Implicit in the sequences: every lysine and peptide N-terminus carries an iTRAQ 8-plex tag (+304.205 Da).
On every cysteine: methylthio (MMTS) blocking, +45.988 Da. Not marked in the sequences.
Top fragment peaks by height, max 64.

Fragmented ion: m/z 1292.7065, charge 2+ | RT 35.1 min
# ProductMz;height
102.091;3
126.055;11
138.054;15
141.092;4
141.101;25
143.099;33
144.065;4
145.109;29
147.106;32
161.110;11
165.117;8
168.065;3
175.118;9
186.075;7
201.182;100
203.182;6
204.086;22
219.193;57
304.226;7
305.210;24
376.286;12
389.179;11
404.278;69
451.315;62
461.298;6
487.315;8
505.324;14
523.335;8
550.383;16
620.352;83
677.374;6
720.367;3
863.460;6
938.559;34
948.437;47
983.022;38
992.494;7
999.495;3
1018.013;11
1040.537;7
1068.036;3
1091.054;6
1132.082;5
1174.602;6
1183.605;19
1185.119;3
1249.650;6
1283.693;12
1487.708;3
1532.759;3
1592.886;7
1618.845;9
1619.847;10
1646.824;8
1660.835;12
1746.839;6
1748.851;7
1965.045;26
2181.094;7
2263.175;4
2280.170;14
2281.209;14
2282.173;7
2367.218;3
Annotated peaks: y1 +K = 451.315, y2 +V = 550.383, y5 +PYQ = 938.559, y11 = 1592.886, y14 +GWE = 1965.045, y14++ = 983.022, y15++ +N[Deamidated] = 1040.537, y16 +T = 2181.094, y16++ = 1091.054, b1 +V = 404.278, b2 +T = 505.324, b3 +N[Deamidated] = 620.352, b4 +G = 677.374, b5 +W = 863.460, b6 +E = 992.494, b8 +TR = 1249.650, b12 = 1646.824, b15++ +PYQ = 1018.013, b2-H2O = 487.315, a1 = 376.286, a12 = 1618.845, precursor-H2O++ = 1283.693, internal-PYQ = 389.179, tag ion = 305.210, a12 isotope = 1619.847
Interpretation: VTN[Deamidated]GWETRPNSVPYQVK [99%]
Modifications: deamidation on N3; Chemical formula: C102[13C]14H182N30[15N]2O34; Monoisotopic mass: 2583.3907 Da; Intensity explained: 47%; Bonds covered: 10 of 16; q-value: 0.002; Residues the ladder does not order: T7-R8, P9-V12, P13-Q15

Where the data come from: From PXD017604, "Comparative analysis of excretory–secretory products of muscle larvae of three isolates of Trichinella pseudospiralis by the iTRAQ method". Origin (species): Trichinella pseudospiralis. Excretory-secretory products of muscle larvae from three geographic isolates of Trichinella pseudospiralis (Russia, USA, Australia) were compared by iTRAQ-based quantitative proteomics. Each isolate was labelled with two iTRAQ channels, and all six were pooled, so every run holds all isolates. Recorded for this sample: material: excretory-secretory products of muscle larvae; time: muscle larva stage; isolates mixed: USA, Australia, Russia (2 channels each). The peptides result from digestion with trypsin. The mass spectrometer was Q Exactive.